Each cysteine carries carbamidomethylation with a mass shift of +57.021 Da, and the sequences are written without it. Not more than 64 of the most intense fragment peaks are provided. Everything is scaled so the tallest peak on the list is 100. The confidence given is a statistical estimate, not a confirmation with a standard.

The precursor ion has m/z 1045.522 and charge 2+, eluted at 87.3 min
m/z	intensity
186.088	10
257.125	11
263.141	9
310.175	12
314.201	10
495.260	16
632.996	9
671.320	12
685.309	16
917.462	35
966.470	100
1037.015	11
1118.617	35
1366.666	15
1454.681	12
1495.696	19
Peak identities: y(2) 310.175, y(4) 495.260, y(12) 1366.666, y(13) 1495.696, y(16)^2 917.462, b(2) 186.088, b(3) 257.125, b(13)^2 685.309, p-NH3^2 1037.015
Possible sequences: {"ANAPLKENASDEEIINAYK": 0.90}
Mods: none; Elemental formula: C90H144N24O33; Calculated mass: 2089.0328 Da; Intensity explained: 44%; Bonds covered: 7 of 18; Protein match: Acireductone dioxygenase (mtnD, O67785); Protein positions: 39-57; Precursor neutral mass: 2089.029 Da

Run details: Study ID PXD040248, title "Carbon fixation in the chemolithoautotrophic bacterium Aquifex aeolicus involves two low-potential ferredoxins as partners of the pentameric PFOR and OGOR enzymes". Source species: Aquifex aeolicus. The sample: strain: VF5; material: cells; medium: SME mineral medium with thiosulfate under H2/CO2; time: late exponential phase; extract: total protein extract (5% SDS), S-Trap digestion. The digestion used trypsin. MS instrument: Q Exactive | fragmentation: HCD.